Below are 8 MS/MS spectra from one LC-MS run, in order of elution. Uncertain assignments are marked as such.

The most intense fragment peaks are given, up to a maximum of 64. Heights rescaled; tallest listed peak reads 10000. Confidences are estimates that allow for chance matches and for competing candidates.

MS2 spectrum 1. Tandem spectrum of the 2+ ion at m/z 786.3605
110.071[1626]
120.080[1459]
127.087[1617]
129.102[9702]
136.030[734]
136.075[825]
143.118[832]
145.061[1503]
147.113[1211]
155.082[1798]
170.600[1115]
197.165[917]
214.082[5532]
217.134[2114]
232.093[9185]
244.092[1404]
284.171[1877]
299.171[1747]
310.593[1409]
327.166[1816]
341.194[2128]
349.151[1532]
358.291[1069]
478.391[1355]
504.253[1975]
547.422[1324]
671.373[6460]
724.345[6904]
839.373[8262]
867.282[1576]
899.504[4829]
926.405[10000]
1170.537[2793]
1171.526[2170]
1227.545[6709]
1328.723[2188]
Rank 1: SGSLGPFSN(+0.98)GYYGHK, 99%
Formula: C71H98N18O23
Fragment matches: y1 147.113; y2 284.171; y3 341.194; y4 504.253; y6 724.345; y7 839.373; y8 926.405; y10 1170.537; y11 1227.545; b2 145.061; b3 232.093; y1-H2O 129.102; b3-H2O 214.082; b4-H2O 327.166; GP-CO internal 127.087; GP internal 155.082; imm H 110.071; imm F 120.080; imm Y 136.075

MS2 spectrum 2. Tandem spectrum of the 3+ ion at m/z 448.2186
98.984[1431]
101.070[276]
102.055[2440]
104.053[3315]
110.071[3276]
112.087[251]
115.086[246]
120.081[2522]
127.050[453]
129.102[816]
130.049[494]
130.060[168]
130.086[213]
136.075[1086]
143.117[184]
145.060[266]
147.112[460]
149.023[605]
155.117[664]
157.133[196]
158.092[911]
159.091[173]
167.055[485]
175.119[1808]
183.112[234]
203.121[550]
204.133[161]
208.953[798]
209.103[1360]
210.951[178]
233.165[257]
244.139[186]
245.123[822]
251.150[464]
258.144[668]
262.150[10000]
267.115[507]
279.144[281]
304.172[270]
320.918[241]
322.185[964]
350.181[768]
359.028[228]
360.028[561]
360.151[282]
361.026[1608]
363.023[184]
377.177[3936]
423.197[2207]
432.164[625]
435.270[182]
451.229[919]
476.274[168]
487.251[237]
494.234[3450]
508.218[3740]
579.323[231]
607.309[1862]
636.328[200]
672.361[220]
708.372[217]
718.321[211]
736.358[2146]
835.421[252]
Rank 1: (+57.02)-DIHALEVMDSR, 45%; alternatively DIH(+57.02)ALEVMDSR, 25%
Localization is not certain.
Fragment matches (best match): y1 175.119; y2 262.150; y3 377.177; y4 508.218; b3 423.197; b4 494.234; b6 736.358; b7 835.421; y1-NH3 158.092; y2-H2O 244.139; y2-NH3 245.123; y3-NH3 360.151; y6-H2O 718.321; a1 145.060; a2 258.144; HA internal 209.103; IH internal 251.150; IHA internal 322.185; IHAL internal 435.270; HALE internal 451.229; imm E 102.055; imm M 104.053; imm H 110.071; imm R-NH3 112.087

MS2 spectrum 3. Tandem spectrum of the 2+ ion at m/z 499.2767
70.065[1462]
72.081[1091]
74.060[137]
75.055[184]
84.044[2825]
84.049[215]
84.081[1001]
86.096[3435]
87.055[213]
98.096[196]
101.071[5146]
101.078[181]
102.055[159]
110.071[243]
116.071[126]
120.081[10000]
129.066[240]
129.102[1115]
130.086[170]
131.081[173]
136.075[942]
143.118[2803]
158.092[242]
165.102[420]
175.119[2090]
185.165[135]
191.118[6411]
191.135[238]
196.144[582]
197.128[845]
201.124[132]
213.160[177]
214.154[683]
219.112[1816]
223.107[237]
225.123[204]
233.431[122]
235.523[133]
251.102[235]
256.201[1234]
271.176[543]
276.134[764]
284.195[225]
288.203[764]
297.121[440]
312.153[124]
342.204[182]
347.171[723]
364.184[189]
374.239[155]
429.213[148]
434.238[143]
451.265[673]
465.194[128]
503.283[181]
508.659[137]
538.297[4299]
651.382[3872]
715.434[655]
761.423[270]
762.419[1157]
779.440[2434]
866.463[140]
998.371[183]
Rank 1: AFQISYLR, 99%
Formula: C47H72N12O12 | Peptide ends: one end was not made by the enzyme
Fragment matches: y1 175.119; y2 288.203; y3 451.265; y4 538.297; y5 651.382; y6 779.440; b2 219.112; b3 347.171; y1-NH3 158.092; y2-NH3 271.176; y3-NH3 434.238; y6-H2O 761.423; y6-NH3 762.419; a2 191.118; IS internal 201.124; SY-CO internal 223.107; SY internal 251.102; FQ internal 276.134; ISY internal 364.184; imm Q-NH3 84.044; imm L/I 86.096; imm Q 101.071; imm F 120.081; imm Y 136.075

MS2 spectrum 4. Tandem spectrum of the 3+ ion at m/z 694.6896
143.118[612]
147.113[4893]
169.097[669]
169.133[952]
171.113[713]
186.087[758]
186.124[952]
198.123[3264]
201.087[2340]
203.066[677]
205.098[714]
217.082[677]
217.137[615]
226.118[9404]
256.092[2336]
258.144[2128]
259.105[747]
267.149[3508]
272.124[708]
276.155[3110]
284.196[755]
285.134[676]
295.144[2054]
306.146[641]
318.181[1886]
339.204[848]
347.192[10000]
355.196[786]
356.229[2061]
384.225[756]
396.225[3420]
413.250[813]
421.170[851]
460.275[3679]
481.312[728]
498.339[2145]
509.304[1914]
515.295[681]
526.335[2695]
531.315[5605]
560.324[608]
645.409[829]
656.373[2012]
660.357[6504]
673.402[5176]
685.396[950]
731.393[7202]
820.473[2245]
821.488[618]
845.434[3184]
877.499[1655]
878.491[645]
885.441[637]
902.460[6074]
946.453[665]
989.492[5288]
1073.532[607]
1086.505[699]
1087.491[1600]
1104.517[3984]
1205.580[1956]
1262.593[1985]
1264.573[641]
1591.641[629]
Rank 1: (+57.02)-GKIGIFFGTDSGNAEAIAEK, 65%; alternatively GK(+57.02)IGIFFGTDSGNAEAIAEK, 5%
Localization is not certain.
Fragment matches (best match): y1 147.113; y2 276.155; y3 347.192; y4 460.275; y5 531.315; y6 660.357; y7 731.393; y8 845.434; y9 902.460; y10 989.492; y11 1104.517; y12 1205.580; y13 1262.593; b3 356.229; b4 413.250; b5 526.335; b6 673.402; b7 820.473; b8 877.499; y2-H2O 258.144; y9-NH3 885.441; y11-H2O 1086.505; y11-NH3 1087.491; b2-NH3 226.118; b3-NH3 339.204; b4-NH3 396.225; b4-H2O^2+ 198.123; b5-NH3 509.304; b6-NH3 656.373; a5 498.339; a6 645.409; IG-CO internal 143.118; IG internal 171.113; NA internal 186.087; AE internal 201.087; DS internal 203.066; FG internal 205.098; TD internal 217.082; SGN internal 259.105; FF-CO internal 267.149; AEA internal 272.124; IGI internal 284.196; FF internal 295.144; FGT internal 306.146; GIF internal 318.181; FGTD internal 421.170

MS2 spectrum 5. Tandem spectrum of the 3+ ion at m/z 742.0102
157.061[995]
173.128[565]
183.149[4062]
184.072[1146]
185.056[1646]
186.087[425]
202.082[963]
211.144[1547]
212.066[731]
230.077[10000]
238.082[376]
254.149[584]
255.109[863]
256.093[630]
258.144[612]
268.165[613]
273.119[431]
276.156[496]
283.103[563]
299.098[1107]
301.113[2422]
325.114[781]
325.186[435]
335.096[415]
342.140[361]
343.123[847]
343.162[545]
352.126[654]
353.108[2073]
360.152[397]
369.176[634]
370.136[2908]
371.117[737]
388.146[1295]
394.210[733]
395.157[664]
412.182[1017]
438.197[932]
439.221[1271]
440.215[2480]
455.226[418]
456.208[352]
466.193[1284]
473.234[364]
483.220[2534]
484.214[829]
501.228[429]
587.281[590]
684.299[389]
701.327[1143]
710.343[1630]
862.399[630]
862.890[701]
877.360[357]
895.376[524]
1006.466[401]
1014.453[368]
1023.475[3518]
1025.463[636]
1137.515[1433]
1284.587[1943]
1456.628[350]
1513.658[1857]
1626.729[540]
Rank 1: NN(+0.98)ASLPLGGDFNPTDRDYEK, 60%; alternatively N(+0.98)NASLPLGGDFNPTDRDYEK, 40%
Localization is not certain.
Fragment matches (best match): y2 276.156; y3 439.221; y5 710.343; y8 1023.475; y9 1137.515; y10 1284.587; y12 1456.628; y13 1513.658; y14 1626.729; y15^2+ 862.399; b2 230.077; b3 301.113; b4 388.146; b5 501.228; y2-H2O 258.144; b2-H2O 212.066; b3-H2O 283.103; b4-H2O 370.136; b4-NH3 371.117; b5-H2O 483.220; a2 202.082; a3 273.119; a4 360.152; a5 473.234; LP-CO internal 183.149; LP internal 211.144; PLG internal 268.165; PLGG internal 325.186; LGGD internal 343.162; PLGGD internal 440.215; PLGGDF internal 587.281

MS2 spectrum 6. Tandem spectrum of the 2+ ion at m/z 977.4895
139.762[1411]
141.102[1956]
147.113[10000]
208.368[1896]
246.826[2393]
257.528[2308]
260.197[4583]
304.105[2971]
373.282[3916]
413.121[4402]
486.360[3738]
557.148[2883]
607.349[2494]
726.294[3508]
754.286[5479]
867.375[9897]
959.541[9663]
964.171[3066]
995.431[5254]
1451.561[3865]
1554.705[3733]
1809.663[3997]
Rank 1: DC(+57.02)HNNLLQN(+0.98)GDSVILIK, 90%
Formula: C82H136N24O29S
Fragment matches: y1 147.113; y2 260.197; y3 373.282; y4 486.360; y9 959.541; b3 413.121; b6 754.286; b7 867.375; b8 995.431; b13-NH3 1451.561; b13-NH3^2+ 726.294

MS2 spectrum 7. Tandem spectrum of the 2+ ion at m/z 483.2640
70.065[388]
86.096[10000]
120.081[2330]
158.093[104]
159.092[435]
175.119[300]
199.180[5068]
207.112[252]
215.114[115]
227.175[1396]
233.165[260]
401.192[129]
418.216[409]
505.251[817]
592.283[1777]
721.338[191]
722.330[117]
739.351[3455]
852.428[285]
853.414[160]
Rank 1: LLFSSWGR, 99%
Formula: C46H68N12O11 | Peptide ends: one end was not made by the enzyme
Fragment matches: y1 175.119; y3 418.216; y4 505.251; y5 592.283; y6 739.351; y7 852.428; b2 227.175; y1-NH3 158.093; y2-NH3 215.114; y3-NH3 401.192; y6-H2O 721.338; y6-NH3 722.330; a2 199.180; imm L/I 86.096; imm F 120.081; imm W 159.092

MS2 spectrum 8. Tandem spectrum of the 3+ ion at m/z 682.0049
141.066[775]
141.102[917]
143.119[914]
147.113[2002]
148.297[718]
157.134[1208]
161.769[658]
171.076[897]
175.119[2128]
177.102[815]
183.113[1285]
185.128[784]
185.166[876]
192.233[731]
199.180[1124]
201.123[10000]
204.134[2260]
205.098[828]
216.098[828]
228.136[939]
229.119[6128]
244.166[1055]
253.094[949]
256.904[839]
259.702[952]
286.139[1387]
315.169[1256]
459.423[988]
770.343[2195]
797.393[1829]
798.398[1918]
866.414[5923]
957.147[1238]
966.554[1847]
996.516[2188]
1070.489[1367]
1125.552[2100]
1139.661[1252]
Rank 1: VEGAQSYALELIDH(+57.02)DAQK, 20%; alternatively VEGAQSYALELIDHDAQK(+57.02), 5%; alternatively VEGAQSYALELIDHD(+57.02)AQK, 5%; alternatively VEGAQSYALELID(+57.02)HDAQK, 5%
Localization is not certain.
Fragment matches (best match): y1 147.113; y6 770.343; y8 996.516; y9 1125.552; b2 229.119; b3 286.139; a2 201.123; AL-CO internal 157.134; AL internal 185.128; QS internal 216.098

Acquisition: Conditions of this sample: organism: Helicobacter pylori. The peptides result from digestion with trypsin.